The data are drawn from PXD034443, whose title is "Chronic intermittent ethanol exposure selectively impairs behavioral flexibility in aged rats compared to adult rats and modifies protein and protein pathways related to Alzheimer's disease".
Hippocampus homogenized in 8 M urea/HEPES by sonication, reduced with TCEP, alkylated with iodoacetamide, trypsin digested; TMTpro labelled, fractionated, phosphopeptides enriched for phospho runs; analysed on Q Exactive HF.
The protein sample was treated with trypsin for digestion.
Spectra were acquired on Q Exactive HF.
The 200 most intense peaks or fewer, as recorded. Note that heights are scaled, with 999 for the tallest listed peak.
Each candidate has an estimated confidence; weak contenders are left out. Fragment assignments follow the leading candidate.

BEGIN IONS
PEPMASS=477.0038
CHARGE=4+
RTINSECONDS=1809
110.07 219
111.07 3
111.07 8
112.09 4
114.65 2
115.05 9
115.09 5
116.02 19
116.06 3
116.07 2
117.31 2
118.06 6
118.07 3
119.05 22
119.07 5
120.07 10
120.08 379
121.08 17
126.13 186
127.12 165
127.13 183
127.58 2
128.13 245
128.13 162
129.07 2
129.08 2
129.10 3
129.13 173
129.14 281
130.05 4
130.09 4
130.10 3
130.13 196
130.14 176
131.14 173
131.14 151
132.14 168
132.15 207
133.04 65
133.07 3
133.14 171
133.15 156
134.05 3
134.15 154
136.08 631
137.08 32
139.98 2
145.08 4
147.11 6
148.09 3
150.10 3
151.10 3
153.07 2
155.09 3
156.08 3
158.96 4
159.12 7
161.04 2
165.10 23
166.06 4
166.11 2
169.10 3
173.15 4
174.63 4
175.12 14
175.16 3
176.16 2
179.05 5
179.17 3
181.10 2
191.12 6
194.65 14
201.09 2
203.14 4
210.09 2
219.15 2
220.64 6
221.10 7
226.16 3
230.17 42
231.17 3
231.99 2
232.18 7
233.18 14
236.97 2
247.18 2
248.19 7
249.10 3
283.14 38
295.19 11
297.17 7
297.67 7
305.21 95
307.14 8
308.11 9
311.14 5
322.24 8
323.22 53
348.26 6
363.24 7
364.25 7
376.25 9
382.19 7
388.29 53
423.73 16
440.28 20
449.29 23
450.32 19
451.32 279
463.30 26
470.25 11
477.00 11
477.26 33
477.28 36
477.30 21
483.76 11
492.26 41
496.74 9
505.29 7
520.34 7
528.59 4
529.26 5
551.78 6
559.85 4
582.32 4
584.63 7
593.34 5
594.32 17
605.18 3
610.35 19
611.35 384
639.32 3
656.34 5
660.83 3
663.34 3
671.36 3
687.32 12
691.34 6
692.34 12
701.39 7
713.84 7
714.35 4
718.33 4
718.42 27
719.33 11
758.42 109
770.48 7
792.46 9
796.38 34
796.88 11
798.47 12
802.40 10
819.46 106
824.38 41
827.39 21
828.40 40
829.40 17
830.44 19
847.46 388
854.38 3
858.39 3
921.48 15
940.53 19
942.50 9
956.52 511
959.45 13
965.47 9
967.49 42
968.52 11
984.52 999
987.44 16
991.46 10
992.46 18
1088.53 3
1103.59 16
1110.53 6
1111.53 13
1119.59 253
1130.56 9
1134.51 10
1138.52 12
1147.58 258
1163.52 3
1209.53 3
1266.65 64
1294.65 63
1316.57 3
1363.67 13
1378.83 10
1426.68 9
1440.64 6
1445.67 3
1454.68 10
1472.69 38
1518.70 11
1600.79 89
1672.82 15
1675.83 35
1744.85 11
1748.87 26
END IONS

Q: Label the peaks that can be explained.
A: 110.07 -> imm H | 111.07 -> imm H isotope | 112.09 -> imm R-17 | 120.08 -> imm F | 121.08 -> imm F isotope | 126.13 -> reporter | 127.12 -> reporter | 127.13 -> reporter | 128.13 -> reporter | 128.13 -> reporter | 129.13 -> reporter | 129.14 -> reporter | 130.13 -> reporter | 130.14 -> reporter | 131.14 -> reporter | 131.14 -> reporter | 132.14 -> reporter | 132.15 -> reporter | 133.04 -> imm C(cam) | 133.14 -> reporter | 133.15 -> reporter | 134.15 -> reporter | 136.08 -> imm Y | 137.08 -> imm Y isotope | 226.16 -> y1^2 | 283.14 -> internal YF-28 | 295.19 -> b2^2 | 297.67 -> y2-17^2 | 305.21 -> tag ion | 308.11 -> internal FC[Carbamidomethyl] | 311.14 -> internal YF | 451.32 -> y1 | 477.00 -> p^4 | 483.76 -> b5-18^2 | 593.34 -> y2-18 | 594.32 -> y2-17 | 611.35 -> y2 | 639.32 -> b7-17^2 | 701.39 -> b3-17 | 718.42 -> b3 | 719.33 -> b8-17^2 | 758.42 -> y3 | 819.46 -> a4 | 847.46 -> b4 | 921.48 -> y4 | 956.52 -> a5 | 967.49 -> b5-17 | 984.52 -> b5 | 1119.59 -> a6 | 1130.56 -> b6-17 | 1147.58 -> b6 | 1266.65 -> a7 | 1294.65 -> b7 | 1426.68 -> a8 | 1454.68 -> b8

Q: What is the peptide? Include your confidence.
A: [TMTpro]-QREEHYFC[Carbamidomethyl]K[TMTpro]
How sure: very high, 99%